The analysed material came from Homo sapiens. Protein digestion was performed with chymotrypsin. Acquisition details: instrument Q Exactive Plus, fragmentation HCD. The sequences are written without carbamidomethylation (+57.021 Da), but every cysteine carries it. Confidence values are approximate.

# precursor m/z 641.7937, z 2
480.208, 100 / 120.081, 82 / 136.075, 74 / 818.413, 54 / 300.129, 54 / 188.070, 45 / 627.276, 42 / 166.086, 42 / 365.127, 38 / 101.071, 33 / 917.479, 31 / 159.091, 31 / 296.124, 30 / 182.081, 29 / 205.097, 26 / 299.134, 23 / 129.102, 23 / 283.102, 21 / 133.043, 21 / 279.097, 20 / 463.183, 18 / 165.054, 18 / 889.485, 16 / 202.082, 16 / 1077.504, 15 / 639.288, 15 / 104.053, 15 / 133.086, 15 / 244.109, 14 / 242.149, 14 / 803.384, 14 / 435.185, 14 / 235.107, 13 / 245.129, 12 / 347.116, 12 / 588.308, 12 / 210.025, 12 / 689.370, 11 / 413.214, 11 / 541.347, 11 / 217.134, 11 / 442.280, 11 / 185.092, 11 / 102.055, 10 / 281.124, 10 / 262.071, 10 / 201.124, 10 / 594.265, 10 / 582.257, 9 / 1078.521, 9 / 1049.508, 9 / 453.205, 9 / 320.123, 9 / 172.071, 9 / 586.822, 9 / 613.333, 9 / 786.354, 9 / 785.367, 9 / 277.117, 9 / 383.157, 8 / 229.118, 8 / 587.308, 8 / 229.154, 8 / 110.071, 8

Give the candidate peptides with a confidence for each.
NGQIGWFPSNY
Confidence: 0.99

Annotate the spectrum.
182.081 is y1 +Y, 296.124 is y2 +N, 383.157 is y3 +S, 480.208 is y4 +P, 627.276 is y5 +F, 172.071 is b2 +NG, 300.129 is b3 +Q, 413.214 is b4 +I, 803.384 is b7 +GWF, 279.097 is y2-17, 463.183 is y4-17, 283.102 is b3-17, 453.205 is b5-17, 639.288 is b6-17, 785.367 is b7-18, 786.354 is b7-17, 185.092 is int(PS), 202.082 is int(SN), 217.134 is int(FP-28), 242.149 is int(QI), 244.109 is int(GW), 245.129 is int(FP), 281.124 is int(PSN-18), 299.134 is int(PSN), 101.071 is imm. Q, 120.081 is imm. F, 136.075 is imm. Y, 159.091 is imm. W

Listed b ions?
b2, b3, b4 and b7.

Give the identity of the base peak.
That peak, m/z 480.208, is y4: the last 4 residues (PSNY), charge 1+.

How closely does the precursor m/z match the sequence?
The calculated m/z equals 641.7962; accordingly, the error equals -3.9 ppm.